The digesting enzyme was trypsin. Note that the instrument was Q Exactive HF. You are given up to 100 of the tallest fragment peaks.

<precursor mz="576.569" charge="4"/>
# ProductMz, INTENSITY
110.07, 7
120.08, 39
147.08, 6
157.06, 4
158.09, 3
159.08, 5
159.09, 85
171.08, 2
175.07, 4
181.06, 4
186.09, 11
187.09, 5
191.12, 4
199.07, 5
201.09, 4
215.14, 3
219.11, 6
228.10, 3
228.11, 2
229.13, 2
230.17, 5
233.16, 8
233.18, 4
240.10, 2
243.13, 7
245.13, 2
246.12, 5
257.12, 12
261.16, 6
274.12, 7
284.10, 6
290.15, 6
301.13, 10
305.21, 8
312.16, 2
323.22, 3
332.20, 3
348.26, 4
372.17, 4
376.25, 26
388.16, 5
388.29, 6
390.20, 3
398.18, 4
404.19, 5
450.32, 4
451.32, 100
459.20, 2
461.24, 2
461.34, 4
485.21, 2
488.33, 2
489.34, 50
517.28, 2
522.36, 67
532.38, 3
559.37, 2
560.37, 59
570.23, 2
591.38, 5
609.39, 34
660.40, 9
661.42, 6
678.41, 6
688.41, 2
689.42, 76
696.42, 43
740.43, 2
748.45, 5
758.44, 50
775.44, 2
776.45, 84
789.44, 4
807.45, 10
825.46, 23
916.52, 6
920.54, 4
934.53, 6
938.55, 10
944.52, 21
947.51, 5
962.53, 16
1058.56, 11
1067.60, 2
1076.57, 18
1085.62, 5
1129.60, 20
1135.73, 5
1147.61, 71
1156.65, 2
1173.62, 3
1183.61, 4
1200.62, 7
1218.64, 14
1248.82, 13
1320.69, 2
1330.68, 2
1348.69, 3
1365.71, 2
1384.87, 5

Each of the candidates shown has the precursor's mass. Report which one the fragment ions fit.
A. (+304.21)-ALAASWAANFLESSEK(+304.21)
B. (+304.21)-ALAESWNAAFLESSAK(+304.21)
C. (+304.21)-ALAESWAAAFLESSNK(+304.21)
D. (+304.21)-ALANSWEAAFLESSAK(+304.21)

(+304.21)-ALAESWNAAFLESSAK(+304.21), choice B. b and y ions matched: 4 for A, 18 for B, 7 for C and 16 for D.

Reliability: 99%
Assignments: 120.08: imm F, 147.08: int SS-CO, 157.06: int SS-H2O, 158.09: int NA-CO, 159.08: int SA, 159.09: imm W, 175.07: int SS, 186.09: int NA, 191.12: int AF-CO, 201.09: int AE, 215.14: int LE-CO, 219.11: int AF, 233.16: int FL-CO, 243.13: int LE, 246.12: int SW-CO, 257.12: int NAA, 261.16: int FL, 274.12: int SW, 290.15: int AAF, 301.13: int WN, 305.21: whole tag, 332.20: int AFL, 348.26: a1+, 372.17: int WNA, 376.25: b1+, 388.16: int SWN, 390.20: int FLE, 404.19: int NAAF, 451.32: y1+, 459.20: int SWNA, 461.24: int AFLE, 461.34: a2+, 489.34: b2+, 522.36: y2+, 532.38: a3+, 560.37: b3+, 591.38: y3-H2O+, 609.39: y3+, 661.42: a4+, 678.41: y4-H2O+, 689.42: b4+, 696.42: y4+, 748.45: a5+, 758.44: b5-H2O+, 776.45: b5+, 807.45: y5-H2O+, 825.46: y5+, 920.54: y6-H2O+, 934.53: a6+, 938.55: y6+, 944.52: b6-H2O+, 962.53: b6+, 1058.56: b7-H2O+, 1067.60: y7-H2O+, 1076.57: b7+, 1085.62: y7+, 1129.60: b8-H2O+, 1147.61: b8+, 1156.65: y8+, 1200.62: b9-H2O+, 1218.64: b9+, 1348.69: b10-NH3+, 1365.71: b10+